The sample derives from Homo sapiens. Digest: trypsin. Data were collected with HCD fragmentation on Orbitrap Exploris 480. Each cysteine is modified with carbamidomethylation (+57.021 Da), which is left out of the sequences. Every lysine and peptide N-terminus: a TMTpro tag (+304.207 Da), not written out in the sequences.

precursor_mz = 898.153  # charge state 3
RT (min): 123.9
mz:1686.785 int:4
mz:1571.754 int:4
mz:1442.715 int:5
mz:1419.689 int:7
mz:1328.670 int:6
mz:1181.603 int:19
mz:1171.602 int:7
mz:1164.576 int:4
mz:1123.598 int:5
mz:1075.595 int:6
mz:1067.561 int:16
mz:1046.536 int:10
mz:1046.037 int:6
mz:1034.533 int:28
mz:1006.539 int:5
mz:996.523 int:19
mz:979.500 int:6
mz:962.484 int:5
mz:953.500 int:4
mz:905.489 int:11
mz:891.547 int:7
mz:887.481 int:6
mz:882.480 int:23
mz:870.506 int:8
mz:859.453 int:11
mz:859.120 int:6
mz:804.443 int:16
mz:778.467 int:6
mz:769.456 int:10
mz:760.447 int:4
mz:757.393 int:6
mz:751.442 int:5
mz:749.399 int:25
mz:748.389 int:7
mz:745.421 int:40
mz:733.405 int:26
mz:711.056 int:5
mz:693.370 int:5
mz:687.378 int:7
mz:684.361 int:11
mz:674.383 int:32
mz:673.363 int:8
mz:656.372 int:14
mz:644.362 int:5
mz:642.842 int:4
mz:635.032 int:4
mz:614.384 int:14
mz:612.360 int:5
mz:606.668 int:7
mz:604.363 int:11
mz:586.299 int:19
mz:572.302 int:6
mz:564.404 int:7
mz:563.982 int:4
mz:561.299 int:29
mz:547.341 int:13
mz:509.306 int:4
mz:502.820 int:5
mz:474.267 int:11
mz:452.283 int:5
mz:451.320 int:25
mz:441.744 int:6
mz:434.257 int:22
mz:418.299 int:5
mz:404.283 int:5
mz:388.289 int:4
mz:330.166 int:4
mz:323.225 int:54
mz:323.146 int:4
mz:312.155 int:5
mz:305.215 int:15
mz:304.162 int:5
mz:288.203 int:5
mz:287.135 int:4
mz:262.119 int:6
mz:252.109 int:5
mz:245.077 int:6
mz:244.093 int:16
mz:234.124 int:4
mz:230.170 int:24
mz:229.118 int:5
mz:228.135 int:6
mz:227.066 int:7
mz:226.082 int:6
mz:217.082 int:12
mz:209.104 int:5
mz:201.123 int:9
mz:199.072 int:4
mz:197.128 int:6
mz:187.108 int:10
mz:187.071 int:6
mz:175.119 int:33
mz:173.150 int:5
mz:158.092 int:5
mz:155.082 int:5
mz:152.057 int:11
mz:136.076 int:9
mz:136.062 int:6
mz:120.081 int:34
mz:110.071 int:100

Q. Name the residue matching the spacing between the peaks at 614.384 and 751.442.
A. That is a gap of 137.058, so it matches histidine (H) (residue mass 137.059).

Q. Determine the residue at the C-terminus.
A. K, lysine.

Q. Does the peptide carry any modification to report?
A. No modifications to list.

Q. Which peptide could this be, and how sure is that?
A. FGFLTVTNLGVENMNHYK
Chance of being right: 0.95

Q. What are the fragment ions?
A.
  110.071 immonium H
  120.081 immonium F
  136.076 immonium Y
  305.215 whole tag
  451.320 y1
  452.283 b1
  509.306 b2
  614.384 y2
  656.372 b3
  751.442 y3
  769.456 b4
  870.506 b5
  953.500 y14-H2O 2+
  979.500 y5-NH3
  996.523 y5
Apparently also in the isolation window: LSVSSLLAAGAPMSSSASVPNLSSR [z=3] - y1 175.119, y6 673.363, b5 778.467, b6 891.547, y14 1419.689